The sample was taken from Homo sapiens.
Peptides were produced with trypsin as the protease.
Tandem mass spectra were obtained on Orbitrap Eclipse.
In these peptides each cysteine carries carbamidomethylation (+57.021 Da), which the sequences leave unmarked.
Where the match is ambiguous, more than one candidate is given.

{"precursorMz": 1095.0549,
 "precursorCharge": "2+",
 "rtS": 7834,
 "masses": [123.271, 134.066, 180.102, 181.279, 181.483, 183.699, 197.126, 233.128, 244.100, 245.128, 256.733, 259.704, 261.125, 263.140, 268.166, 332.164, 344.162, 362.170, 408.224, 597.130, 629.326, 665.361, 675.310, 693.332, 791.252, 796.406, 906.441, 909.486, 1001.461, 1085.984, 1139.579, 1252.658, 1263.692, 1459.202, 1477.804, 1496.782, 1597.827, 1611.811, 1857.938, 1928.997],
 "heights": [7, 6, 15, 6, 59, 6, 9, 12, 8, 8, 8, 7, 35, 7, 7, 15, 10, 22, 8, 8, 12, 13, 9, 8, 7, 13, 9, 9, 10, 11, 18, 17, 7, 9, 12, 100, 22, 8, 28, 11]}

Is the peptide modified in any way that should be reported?
Yes, record oxidation on M2.

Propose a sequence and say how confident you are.
#1 LM[+15.9949]APYTPFLTELMYQNLK (very high)

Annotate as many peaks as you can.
{"665.361": "y5", "796.406": "y6 +M", "909.486": "y7 +L", "1139.579": "y9 +TE", "1252.658": "y10 +L", "1496.782": "y12 +PF", "1597.827": "y13 +T", "1857.938": "y15 +PY", "1928.997": "y16 +A", "261.125": "b2 +LM[+15.9949]", "332.164": "b3 +A", "693.332": "b6 +PYT", "197.126": "b2-CH4SO", "268.166": "b3-CH4SO", "629.326": "b6-CH4SO", "675.310": "b6-H2O", "233.128": "a2", "245.128": "internal-PF", "344.162": "internal-PYT-H2O", "362.170": "internal-PYT"}

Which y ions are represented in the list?
y5, y6, y7, y9, y10, y12, y13, y15 and y16.

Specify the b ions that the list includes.
b2, b3 and b6.